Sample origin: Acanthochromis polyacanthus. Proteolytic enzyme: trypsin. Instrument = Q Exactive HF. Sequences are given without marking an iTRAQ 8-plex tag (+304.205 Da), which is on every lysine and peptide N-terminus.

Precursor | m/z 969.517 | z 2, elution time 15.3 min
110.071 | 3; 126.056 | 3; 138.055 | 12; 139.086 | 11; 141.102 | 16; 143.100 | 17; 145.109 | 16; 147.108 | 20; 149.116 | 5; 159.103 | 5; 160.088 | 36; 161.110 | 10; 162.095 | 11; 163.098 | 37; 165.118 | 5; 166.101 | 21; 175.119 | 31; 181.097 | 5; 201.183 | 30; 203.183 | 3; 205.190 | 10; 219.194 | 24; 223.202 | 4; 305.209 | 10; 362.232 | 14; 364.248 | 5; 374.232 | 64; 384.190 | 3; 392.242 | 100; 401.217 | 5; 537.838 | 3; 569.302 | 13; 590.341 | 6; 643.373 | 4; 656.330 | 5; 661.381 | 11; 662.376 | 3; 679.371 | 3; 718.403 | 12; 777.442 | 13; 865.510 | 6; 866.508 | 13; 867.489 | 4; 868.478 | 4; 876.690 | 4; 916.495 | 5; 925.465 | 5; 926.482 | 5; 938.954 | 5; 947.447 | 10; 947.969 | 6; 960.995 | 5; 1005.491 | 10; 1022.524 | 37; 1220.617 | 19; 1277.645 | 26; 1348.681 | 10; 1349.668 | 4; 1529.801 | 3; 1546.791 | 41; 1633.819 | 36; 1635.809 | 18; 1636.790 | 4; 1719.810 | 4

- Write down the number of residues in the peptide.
  It has 17 residues.

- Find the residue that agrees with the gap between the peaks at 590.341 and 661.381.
  Gap: 71.040 | Match: alanine (A) | Residue mass: 71.037

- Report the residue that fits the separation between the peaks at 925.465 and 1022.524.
  The observed gap, 97.059, agrees with the residue mass of proline (P), 97.053.

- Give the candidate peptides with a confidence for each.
    SPTAGPTPPATSPAPER: 99%

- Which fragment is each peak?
  y1 (175.119), a1 (364.248), y3-NH3 (384.190), b1 (392.242), y3 (401.217), y5 (569.302), b3 (590.341), b4-H2O (643.373), y6 (656.330), b4 (661.381), b5 (718.403), b7 (916.495), y9 (925.465), precursor-NH3(2+) (960.995), y10-NH3 (1005.491), y10 (1022.524), y12 (1220.617), y13 (1277.645), y14 (1348.681), y16 (1546.791)

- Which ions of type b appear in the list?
  b1, b3, b4, b5 and b7.